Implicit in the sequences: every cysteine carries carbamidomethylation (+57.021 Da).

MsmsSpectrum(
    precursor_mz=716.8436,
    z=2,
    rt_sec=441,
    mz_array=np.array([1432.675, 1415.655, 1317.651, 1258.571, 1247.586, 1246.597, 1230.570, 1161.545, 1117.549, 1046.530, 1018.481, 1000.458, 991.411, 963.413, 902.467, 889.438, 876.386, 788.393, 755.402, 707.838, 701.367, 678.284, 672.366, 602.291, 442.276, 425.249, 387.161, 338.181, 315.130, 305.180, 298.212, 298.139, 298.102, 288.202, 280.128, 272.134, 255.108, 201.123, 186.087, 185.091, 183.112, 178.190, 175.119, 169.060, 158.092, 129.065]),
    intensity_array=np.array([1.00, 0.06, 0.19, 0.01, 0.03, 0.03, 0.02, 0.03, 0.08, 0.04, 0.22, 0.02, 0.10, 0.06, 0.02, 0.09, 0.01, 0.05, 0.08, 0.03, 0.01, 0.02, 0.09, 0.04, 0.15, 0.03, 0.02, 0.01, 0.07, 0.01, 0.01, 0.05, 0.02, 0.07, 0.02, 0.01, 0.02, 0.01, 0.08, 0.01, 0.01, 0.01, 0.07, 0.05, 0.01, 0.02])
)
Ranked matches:
* DRDGSFPSEPGLR (confidence 99%)
PTMs: none | Formula: C60H93N19O22 | Calculated mass: 1431.6743 Da | Bond coverage: 8 of 12 | Order not shown by the fragments: G4-S5, P7-E9, P10-G11
Annotation: y1-NH3 (158.092), y1 (175.119), b2-NH3 (255.108), b2 (272.134), y2 (288.202), b3 (387.161), y4-NH3 (425.249), y4 (442.276), b6 (678.284), precursor-H2O++ (707.838), y7 (755.402), y8 (902.467), a9 (963.413), b9 (991.411), y10 (1046.530), y11 (1161.545), a12 (1230.570), b12 (1258.571), y12 (1317.651), precursor (1432.675)

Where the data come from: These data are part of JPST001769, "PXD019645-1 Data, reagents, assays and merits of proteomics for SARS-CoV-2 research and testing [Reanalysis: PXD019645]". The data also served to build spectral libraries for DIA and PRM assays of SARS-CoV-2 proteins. Digested with trypsin. Data acquired on Orbitrap Fusion Lumos.